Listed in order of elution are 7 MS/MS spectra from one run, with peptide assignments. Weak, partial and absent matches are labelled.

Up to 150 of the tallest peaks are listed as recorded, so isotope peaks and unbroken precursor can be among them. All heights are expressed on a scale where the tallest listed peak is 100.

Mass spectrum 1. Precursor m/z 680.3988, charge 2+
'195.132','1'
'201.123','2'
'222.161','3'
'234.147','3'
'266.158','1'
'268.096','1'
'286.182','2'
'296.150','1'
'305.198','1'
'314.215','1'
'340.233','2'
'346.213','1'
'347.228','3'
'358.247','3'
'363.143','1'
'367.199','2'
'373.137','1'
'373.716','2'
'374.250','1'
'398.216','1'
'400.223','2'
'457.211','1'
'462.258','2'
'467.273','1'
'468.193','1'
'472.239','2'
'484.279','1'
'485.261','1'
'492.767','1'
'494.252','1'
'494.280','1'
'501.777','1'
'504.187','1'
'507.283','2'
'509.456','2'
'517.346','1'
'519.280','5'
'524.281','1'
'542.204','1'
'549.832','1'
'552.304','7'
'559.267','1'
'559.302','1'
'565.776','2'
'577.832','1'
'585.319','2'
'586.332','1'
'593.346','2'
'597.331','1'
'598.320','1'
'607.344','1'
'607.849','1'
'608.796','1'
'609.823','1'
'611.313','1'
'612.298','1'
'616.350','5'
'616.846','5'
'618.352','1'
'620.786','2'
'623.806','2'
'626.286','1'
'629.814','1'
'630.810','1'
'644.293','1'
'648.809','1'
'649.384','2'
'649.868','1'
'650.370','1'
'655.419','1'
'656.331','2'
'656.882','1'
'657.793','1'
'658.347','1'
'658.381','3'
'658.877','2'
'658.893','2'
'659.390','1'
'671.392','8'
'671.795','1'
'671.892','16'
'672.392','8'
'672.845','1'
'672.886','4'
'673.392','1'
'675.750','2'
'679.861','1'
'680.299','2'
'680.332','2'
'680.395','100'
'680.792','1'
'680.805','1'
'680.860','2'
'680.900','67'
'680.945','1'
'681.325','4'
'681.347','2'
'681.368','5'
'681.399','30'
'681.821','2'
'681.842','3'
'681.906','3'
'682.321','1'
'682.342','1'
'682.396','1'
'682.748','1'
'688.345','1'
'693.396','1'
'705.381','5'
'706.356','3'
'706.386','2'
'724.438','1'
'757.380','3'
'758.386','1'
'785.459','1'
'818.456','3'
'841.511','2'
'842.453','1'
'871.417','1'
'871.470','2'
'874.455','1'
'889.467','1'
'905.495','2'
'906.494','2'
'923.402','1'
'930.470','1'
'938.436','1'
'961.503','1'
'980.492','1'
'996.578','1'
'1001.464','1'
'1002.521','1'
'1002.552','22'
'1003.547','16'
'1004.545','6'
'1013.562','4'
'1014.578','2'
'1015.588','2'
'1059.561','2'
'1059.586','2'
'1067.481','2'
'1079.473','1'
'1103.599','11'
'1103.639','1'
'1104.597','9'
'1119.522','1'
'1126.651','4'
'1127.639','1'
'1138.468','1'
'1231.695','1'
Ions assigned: no ion series assigned
Suggested sequence: no reliable match

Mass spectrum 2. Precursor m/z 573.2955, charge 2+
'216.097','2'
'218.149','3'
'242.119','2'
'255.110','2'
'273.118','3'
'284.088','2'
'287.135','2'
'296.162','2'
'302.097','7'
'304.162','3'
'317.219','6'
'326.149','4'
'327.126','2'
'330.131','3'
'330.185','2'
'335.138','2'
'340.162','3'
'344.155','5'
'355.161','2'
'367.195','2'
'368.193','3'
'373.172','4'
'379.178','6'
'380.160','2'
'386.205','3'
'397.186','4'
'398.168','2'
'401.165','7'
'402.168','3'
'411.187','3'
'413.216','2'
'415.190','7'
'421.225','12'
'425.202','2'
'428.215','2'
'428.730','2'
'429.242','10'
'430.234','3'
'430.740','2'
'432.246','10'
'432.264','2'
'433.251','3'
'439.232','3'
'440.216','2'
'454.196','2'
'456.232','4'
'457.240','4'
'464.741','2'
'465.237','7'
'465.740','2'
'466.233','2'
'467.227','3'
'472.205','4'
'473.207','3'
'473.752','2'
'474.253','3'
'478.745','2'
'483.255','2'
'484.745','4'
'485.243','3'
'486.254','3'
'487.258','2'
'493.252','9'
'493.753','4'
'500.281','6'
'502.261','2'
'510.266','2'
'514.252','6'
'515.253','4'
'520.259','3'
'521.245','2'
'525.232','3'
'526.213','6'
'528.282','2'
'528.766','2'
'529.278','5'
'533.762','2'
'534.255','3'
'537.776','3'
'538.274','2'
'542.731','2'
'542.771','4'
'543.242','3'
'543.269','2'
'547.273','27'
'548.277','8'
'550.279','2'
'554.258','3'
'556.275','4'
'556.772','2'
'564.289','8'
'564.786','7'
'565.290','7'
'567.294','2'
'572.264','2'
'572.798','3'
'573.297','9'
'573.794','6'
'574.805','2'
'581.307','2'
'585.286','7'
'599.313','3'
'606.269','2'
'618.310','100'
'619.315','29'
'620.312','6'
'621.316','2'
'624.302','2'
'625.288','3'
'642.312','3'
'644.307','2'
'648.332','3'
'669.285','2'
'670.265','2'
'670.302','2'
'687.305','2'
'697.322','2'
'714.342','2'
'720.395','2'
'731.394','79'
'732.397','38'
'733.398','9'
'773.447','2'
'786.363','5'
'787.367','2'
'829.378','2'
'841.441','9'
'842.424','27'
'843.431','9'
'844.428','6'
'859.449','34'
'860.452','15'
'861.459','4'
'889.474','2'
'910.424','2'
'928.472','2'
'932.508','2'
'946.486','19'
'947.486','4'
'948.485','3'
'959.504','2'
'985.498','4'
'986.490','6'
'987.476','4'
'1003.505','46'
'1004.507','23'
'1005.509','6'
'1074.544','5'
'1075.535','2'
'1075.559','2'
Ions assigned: no ion series assigned
Suggested sequence: no peptide assigned

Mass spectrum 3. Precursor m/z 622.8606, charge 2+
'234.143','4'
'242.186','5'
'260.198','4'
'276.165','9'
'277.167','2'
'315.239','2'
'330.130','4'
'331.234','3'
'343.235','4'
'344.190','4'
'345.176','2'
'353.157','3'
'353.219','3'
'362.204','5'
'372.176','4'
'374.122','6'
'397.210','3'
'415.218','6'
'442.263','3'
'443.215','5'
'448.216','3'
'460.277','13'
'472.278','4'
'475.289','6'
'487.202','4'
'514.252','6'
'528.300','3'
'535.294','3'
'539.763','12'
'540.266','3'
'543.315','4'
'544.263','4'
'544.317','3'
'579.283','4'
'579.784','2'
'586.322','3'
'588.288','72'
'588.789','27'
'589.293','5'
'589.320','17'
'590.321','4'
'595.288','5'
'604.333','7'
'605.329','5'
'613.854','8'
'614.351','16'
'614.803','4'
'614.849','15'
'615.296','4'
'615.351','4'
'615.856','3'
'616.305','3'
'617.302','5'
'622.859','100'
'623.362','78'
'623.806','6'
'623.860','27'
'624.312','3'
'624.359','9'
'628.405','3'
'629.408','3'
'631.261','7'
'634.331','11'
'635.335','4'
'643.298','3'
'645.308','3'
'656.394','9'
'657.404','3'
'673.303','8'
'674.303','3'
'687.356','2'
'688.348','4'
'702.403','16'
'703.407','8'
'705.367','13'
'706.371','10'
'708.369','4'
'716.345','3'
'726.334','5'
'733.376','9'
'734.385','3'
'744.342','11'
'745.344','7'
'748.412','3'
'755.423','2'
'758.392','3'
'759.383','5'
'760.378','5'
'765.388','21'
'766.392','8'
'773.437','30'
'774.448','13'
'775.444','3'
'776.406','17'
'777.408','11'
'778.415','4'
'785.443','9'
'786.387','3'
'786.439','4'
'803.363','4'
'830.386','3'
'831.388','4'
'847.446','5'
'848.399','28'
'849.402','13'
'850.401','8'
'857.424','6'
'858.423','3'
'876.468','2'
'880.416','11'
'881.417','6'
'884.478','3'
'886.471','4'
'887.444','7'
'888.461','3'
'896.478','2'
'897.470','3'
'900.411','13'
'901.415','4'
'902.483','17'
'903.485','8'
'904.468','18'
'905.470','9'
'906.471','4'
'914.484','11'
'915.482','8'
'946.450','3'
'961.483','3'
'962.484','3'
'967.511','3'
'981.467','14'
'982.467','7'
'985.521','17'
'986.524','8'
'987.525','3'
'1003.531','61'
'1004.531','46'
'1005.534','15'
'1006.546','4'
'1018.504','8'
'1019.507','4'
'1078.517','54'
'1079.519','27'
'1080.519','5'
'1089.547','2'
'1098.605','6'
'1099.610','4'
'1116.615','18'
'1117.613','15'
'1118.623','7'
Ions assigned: no ion series assigned
Suggested sequence: not identified

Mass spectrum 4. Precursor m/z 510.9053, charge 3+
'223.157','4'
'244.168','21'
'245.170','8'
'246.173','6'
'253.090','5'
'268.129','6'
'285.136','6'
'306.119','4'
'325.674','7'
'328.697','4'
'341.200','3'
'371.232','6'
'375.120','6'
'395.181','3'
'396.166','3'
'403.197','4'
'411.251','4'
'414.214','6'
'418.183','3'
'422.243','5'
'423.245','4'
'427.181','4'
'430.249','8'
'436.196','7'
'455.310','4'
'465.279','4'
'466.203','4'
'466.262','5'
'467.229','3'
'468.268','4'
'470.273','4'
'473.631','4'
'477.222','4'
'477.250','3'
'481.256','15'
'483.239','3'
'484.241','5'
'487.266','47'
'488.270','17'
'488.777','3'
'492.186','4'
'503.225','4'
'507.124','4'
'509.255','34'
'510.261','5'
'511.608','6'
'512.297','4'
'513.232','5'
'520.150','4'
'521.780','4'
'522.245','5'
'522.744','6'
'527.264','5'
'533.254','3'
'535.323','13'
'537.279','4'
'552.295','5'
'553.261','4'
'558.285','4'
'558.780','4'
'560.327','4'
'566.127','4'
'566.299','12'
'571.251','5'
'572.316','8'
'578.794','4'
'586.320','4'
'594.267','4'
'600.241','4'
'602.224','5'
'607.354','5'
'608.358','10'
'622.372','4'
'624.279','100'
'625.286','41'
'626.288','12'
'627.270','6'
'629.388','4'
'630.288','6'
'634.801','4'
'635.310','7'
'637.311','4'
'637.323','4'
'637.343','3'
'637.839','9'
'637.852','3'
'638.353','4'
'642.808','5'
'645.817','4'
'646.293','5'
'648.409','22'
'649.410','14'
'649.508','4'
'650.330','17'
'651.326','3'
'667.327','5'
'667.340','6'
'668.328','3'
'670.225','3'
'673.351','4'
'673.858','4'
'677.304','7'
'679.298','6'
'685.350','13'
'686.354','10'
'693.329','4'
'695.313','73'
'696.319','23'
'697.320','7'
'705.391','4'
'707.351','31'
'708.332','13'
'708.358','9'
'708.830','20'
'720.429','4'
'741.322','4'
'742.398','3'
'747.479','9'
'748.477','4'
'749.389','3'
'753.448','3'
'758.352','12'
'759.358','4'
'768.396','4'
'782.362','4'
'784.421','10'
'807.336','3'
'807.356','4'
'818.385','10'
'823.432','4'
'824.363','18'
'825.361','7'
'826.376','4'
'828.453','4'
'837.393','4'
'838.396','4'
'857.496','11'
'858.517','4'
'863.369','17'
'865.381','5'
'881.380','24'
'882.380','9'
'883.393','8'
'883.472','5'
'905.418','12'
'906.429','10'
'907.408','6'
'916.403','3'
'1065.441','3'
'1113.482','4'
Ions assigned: 244.168 [y(2)], 245.170 [y(2) 13C], 285.136 [FH internal], 306.119 [HD[Dehydrated]A internal], 325.674 [y(5) 2+], 430.249 [y(3)], 487.266 [y(4)], 488.270 [y(4) 13C], 509.255 [b(4)-H2O], 510.261 [b(4)-H2O 13C], 527.264 [b(4)], 571.251 [y(10) 2+], 624.279 [b(5)], 625.286 [b(5) 13C], 626.288 [b(5) 13C2], 650.330 [y(5)], 677.304 [b(6)-H2O], 695.313 [b(6)], 696.319 [b(6) 13C], 697.320 [b(6) 13C2], 707.351 [y(6)], 708.358 [y(6) 13C], 818.385 [y(7)-H2O], 824.363 [b(7)], 825.361 [b(7) 13C], 863.369 [b(8)-H2O], 881.380 [b(8)], 882.380 [b(8) 13C]
Suggested sequence: ELFHD[Dehydrated]AEGYGWPK - 80%; alternatively ELFHDAE[Dehydrated]GYGWPK - 5%
Same sequence; the site is what is uncertain.

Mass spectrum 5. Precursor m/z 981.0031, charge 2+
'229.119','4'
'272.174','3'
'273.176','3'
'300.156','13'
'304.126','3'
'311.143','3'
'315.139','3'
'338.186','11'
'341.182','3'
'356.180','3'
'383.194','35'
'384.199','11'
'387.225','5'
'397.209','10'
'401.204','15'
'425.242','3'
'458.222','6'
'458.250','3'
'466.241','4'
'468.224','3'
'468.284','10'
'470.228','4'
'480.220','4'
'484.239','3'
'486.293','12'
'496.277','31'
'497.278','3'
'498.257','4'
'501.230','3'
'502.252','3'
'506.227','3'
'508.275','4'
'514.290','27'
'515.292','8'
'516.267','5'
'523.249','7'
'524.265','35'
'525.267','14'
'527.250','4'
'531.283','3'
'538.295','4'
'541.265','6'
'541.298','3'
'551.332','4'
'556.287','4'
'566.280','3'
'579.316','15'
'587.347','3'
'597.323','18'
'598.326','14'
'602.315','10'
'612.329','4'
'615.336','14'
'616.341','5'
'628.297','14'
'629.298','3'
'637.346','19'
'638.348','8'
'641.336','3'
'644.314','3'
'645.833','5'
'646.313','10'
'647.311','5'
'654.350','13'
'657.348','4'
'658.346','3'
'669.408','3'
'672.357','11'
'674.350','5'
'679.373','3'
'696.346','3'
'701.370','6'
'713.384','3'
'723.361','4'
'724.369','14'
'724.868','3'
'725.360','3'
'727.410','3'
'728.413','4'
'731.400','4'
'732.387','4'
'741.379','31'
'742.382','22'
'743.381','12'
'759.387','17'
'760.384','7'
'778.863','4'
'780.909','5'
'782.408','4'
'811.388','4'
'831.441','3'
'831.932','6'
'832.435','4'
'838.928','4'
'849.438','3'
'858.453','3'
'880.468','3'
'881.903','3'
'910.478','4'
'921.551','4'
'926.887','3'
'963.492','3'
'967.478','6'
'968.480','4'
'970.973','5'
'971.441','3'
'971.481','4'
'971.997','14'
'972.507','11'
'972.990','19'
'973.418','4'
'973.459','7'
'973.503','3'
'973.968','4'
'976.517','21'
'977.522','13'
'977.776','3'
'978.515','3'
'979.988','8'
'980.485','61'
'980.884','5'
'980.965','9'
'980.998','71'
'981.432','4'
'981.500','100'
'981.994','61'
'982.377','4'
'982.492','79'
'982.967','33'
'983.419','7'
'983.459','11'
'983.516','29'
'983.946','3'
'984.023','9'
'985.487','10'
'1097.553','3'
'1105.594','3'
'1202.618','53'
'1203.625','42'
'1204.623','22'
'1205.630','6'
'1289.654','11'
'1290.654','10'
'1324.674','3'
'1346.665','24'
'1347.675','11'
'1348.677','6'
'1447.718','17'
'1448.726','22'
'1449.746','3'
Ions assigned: 229.119 [b(2)], 300.156 [b(3)], 338.186 [y(2)], 383.194 [b(4)-H2O], 384.199 [b(4)-H2O 13C], 387.225 [ATIT internal], 401.204 [b(4)], 486.293 [a(5)], 496.277 [b(5)-H2O], 497.278 [b(5)-H2O 13C], 514.290 [b(5)], 515.292 [b(5) 13C], 524.265 [y(3)], 525.267 [y(3) 13C], 566.280 [PEPE[Methyl]V internal], 597.323 [b(6)-H2O], 598.326 [b(6)-H2O 13C], 615.336 [b(6)], 616.341 [b(6) 13C], 637.346 [y(4)], 638.348 [y(4) 13C], 654.350 [b(7)-H2O], 672.357 [b(7)], 724.369 [y(12) 2+], 724.868 [y(12) 2+ 13C], 731.400 [a(8)], 741.379 [b(8)-H2O], 742.382 [b(8)-H2O 13C], 743.381 [b(8)-H2O 13C2], 759.387 [b(8)], 760.384 [b(8) 13C], 780.909 [y(13) 2+], 831.441 [y(14) 2+], 858.453 [y(15)-NH3 2+], 967.478 [b(10)-H2O], 968.480 [b(10)-H2O 13C], 971.997 [precursor-H2O 2+], 972.507 [precursor-H2O 2+ 13C], 976.517 [y(7)], 977.522 [y(7) 13C], 985.487 [b(10)], 1202.618 [y(9)], 1203.625 [y(9) 13C], 1204.623 [y(9) 13C2], 1205.630 [y(9) 13C3], 1289.654 [y(10)], 1290.654 [y(10) 13C], 1324.674 [b(13)], 1346.665 [y(11)], 1347.675 [y(11) 13C], 1348.677 [y(11) 13C2], 1447.718 [y(12)], 1448.726 [y(12) 13C]
Suggested sequence: VEATITGSPEPE[Methyl]VIWYR - 85%
Precursor mass error: -1.3 ppm

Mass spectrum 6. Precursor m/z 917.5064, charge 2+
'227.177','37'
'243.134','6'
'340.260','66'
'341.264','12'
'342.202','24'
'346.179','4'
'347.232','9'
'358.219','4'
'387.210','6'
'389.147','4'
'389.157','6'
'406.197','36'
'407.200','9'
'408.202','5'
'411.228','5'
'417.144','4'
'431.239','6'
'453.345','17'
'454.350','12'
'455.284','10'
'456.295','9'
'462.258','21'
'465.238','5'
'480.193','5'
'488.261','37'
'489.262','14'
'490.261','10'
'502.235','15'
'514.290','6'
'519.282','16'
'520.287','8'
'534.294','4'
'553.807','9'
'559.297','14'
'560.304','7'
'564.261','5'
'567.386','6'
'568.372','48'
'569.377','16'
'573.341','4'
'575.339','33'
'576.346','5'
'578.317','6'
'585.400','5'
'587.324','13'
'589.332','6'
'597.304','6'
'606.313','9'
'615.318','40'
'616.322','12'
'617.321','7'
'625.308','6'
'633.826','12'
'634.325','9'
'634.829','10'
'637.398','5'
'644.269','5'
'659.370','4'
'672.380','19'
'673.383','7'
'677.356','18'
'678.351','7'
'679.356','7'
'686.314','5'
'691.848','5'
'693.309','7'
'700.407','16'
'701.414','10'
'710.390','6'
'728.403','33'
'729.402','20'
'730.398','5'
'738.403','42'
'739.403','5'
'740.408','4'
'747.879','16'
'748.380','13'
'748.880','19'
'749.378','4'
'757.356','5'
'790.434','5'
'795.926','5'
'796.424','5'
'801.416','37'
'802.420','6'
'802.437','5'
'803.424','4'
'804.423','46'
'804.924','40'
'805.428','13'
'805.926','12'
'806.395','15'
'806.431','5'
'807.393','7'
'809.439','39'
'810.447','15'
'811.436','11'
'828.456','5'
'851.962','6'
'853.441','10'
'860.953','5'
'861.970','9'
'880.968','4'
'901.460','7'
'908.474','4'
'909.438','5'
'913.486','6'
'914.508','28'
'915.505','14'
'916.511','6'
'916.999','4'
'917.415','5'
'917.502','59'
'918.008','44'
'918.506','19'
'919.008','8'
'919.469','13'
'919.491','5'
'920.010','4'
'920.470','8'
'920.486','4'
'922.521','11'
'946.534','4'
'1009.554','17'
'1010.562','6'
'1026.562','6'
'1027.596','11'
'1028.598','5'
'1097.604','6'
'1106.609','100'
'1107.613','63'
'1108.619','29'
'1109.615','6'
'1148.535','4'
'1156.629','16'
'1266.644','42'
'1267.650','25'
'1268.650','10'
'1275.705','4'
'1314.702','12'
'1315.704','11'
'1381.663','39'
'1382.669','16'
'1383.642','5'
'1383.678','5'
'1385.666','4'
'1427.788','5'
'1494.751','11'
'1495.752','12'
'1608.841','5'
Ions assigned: no ion series assigned
Suggested sequence: no confident match

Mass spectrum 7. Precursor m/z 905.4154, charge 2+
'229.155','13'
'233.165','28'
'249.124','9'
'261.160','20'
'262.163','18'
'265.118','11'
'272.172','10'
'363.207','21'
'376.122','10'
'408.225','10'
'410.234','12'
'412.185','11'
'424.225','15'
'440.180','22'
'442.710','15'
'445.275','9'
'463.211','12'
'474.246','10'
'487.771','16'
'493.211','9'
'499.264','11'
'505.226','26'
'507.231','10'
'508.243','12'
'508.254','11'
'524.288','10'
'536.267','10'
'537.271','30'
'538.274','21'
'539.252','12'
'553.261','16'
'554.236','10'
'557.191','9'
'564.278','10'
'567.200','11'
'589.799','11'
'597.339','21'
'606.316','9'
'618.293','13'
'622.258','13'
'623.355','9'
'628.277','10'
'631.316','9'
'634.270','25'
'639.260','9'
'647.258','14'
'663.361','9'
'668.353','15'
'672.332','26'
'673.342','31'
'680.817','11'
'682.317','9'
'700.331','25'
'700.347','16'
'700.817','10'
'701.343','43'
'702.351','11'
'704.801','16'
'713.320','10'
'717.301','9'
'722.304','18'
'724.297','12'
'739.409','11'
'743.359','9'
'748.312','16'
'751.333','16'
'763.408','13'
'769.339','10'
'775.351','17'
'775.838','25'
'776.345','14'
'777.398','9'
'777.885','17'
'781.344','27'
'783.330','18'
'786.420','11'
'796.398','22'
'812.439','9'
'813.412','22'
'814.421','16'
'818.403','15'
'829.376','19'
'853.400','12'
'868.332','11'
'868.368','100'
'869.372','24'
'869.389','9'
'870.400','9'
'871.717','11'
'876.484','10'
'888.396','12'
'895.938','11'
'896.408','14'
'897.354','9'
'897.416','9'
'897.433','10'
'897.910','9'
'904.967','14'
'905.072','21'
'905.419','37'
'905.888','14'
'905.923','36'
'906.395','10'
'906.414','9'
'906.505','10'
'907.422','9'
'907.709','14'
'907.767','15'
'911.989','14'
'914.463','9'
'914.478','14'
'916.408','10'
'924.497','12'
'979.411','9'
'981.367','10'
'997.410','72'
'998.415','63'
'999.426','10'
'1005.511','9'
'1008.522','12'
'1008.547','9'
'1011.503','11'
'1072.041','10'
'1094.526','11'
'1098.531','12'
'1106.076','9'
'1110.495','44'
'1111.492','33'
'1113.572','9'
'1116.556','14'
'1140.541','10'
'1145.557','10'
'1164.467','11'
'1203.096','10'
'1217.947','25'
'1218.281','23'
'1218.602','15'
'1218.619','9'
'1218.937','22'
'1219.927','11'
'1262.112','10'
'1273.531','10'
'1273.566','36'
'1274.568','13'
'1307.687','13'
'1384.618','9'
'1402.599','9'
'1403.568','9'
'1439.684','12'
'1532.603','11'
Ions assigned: no ion series assigned
Suggested sequence: no reliable match

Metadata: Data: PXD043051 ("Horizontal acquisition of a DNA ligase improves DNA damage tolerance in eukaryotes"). Organism(s): Adineta vaga. Conditions of this sample: material: whole animal soluble protein extract. Proteins were digested with trypsin. MS/MS acquired on timsTOF Pro.